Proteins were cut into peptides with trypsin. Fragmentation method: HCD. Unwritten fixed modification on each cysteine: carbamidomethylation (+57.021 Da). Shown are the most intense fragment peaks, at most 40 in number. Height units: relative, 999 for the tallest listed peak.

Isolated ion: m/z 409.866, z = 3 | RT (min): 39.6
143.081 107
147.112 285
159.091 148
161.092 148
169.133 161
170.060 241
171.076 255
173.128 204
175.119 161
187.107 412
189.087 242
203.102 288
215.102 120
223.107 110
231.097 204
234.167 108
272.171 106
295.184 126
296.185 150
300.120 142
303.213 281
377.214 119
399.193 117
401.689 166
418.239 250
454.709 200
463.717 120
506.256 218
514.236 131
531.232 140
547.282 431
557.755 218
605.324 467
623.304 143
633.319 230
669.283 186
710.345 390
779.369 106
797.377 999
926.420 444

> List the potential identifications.
LSTESYEDRK
Conf.: 99%

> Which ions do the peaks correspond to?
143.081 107 ?
147.112 285 y1
159.091 148 ?
161.092 148 ST-CO internal
169.133 161 ?
170.060 241 ?
171.076 255 ST-H2O internal
173.128 204 a2
175.119 161 ?
187.107 412 ?
189.087 242 ST internal
203.102 288 TE-CO internal
215.102 120 ?
223.107 110 ?
231.097 204 TE internal
234.167 108 ?
272.171 106 ?
295.184 126 ?
296.185 150 ?
300.120 142 ?
303.213 281 y2
377.214 119 ?
399.193 117 y6++
401.689 166 ?
418.239 250 y3
454.709 200 y7-H2O++
463.717 120 y7++
506.256 218 ?
514.236 131 y8++
531.232 140 ?
547.282 431 y4
557.755 218 y9++
605.324 467 ?
623.304 143 ?
633.319 230 ?
669.283 186 ?
710.345 390 y5
779.369 106 y6-H2O
797.377 999 y6
926.420 444 y7

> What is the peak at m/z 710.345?
mz=710.345; ion=y5; description=the last 5 residues (YEDRK), charge 1+

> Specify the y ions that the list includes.
y1, y2, y3, y4, y5, y6, y7, y8 and y9.